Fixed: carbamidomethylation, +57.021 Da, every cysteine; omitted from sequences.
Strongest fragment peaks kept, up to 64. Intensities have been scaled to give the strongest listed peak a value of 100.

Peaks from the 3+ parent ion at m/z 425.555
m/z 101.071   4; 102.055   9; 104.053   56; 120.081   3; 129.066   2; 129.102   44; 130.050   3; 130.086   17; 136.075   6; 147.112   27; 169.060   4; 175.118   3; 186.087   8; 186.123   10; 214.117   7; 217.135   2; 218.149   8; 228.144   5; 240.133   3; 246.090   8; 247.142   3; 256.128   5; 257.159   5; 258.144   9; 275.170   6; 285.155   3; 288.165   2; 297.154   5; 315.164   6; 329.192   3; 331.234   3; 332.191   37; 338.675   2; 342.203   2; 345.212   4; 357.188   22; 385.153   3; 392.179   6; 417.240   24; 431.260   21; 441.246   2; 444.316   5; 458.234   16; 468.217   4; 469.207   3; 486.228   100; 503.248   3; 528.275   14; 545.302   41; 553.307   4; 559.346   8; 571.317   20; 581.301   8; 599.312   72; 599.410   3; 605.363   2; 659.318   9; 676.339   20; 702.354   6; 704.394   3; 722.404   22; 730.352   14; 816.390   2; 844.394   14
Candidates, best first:
1) RAEELMNVGQK (0.99)
PTMs: none
Formula: C52H91N17O18S
Matched intensity: 82%
Backbone bonds with an ion: 9 of 10
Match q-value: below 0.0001
Annotated peaks: y1 (147.11), y2 (275.17), y3 (332.19), y4 (431.26), y5 (545.30), y6 (676.34), y6++ (338.68), b2 (228.14), b3 (357.19), b4 (486.23), b5 (599.31), b6 (730.35), b7 (844.39), y1-H2O (129.10), y1-NH3 (130.09), y2-H2O (257.16), y2-NH3 (258.14), y3-NH3 (315.16), y5-NH3 (528.28), y6-NH3 (659.32), b4-H2O (468.22), b5-H2O (581.30), a3 (329.19), a4 (458.23), a5 (571.32), a6 (702.35), int GQ (186.09), int NV-CO (186.12), int NV (214.12), int MN (246.09), int VGQ (285.16), Imm-Q (101.07), Imm-E (102.06), Imm-M (104.05)
Another precursor seems to contribute: KYDLLAK/2 at m/z 425.76, with y2 (218.15), y3 (331.23), y4 (444.32), y5 (559.35), b6 (704.39), y6 (722.40)

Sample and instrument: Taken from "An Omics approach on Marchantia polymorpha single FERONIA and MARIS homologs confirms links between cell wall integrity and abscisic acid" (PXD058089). The biological source of the sample is Marchantia polymorpha. Sample details: run type: fraction series; material: thallus with rhizoids; pooled conditions: Tak-1, Tak-2, Mpfer-1, Mpmri-1; extract: strong cation exchange fractionation; fraction: SCX fraction 8. Cleaved with trypsin. Acquisition details: instrument Q Exactive Plus, fragmentation HCD.